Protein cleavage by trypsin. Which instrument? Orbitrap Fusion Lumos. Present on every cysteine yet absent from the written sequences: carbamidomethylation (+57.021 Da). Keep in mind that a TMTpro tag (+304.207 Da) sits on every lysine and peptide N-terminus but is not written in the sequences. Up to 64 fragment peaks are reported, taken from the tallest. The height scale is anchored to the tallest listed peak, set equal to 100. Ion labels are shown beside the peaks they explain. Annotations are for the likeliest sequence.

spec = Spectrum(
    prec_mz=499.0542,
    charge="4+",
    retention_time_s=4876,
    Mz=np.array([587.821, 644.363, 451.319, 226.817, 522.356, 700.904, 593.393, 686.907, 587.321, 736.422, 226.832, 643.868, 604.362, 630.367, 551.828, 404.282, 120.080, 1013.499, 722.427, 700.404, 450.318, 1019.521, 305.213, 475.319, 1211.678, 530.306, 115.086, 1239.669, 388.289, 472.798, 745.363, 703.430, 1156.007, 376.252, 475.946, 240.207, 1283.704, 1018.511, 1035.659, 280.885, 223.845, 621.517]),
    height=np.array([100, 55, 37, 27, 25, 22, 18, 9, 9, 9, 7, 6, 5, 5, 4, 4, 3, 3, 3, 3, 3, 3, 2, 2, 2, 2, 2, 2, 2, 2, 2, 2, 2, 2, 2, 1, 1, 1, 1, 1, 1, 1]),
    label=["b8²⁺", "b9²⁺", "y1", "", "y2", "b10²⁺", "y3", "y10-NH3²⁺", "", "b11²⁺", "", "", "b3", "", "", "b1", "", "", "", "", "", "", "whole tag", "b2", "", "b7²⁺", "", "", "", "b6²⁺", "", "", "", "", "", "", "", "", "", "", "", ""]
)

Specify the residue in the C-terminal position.
The residue is lysine (K).

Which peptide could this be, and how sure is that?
{"VAEALRDDLLAAK": "firm"}

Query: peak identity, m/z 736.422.
The ion b11²⁺ gives the peak at m/z 736.422; it corresponds to the first 11 residues (VAEALRDDLLA), charge 2+.